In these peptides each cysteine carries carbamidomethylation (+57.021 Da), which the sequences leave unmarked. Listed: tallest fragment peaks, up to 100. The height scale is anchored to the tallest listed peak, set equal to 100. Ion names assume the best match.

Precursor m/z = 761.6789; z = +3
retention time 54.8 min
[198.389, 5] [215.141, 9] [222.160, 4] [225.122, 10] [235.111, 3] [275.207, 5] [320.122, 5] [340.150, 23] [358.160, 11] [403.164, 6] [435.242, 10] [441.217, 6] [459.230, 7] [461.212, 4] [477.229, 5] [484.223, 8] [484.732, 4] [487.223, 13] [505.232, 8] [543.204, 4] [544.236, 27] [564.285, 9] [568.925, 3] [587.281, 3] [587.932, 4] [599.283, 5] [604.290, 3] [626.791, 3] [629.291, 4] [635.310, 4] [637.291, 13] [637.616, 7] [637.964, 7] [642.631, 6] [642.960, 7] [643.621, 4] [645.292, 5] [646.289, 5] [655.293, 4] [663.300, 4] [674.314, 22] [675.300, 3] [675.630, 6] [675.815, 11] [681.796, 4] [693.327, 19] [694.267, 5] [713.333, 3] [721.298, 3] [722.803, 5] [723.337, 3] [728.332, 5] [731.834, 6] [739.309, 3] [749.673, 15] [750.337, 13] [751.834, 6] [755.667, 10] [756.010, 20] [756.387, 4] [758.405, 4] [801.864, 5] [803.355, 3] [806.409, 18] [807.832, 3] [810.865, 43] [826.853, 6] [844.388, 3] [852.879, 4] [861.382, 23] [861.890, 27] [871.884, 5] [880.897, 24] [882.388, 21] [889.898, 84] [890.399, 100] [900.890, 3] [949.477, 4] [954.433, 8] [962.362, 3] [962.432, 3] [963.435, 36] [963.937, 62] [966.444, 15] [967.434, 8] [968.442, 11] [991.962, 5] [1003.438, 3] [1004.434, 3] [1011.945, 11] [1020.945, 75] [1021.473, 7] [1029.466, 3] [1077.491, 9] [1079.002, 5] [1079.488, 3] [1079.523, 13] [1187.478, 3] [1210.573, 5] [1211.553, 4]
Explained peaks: a2 (215.141) | b2-H2O (225.122) | y2 (275.207) | DFG internal (320.122) | b3-H2O (340.150) | b3 (358.160) | CIE internal (403.164) | y3 (435.242) | b4-H2O (487.223) | b4 (505.232) | b5-H2O (544.236) | y4 (564.285) | a6 (635.310) | b6-H2O (645.292) | b6 (663.300) | y10^2+ (674.314) | y5 (693.327) | y11^2+ (731.834) | b13^2+ (739.309) | y12-NH3^2+ (751.834) | prec-H2O^3+ (755.667) | prec-NH3^3+ (756.010) | y13-H2O^2+ (801.864) | b8-H2O (803.355) | y6 (806.409) | y13^2+ (810.865) | y14-NH3^2+ (852.879) | y14^2+ (861.382) | y14^2+ iso1 (861.890) | y15-H2O^2+ (880.897) | y15^2+ (889.898) | y15^2+ iso1 (890.399) | y16-H2O^2+ (954.433) | y16^2+ (963.435) | y16^2+ iso1 (963.937) | y7 (966.444) | y17-H2O^2+ (1011.945) | y17^2+ (1020.945) | y18^2+ (1077.491) | y8 (1079.523) | y9 (1210.573)
Top candidate: ELDFGTTGDHMLCIEECKK (99%)
Modified residues: only the fixed ones
Theoretical neutral mass: 2282.0017 Da
Matched intensity: 71%
Measured neutral mass: 2282.015 Da
Stretches of unproven order: T7-G8

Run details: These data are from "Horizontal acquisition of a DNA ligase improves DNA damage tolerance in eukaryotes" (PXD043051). Sample origin: Adineta vaga. Recorded for this sample: material: whole animal soluble protein extract. Digestion enzyme: trypsin. Instrument of acquisition: timsTOF Pro.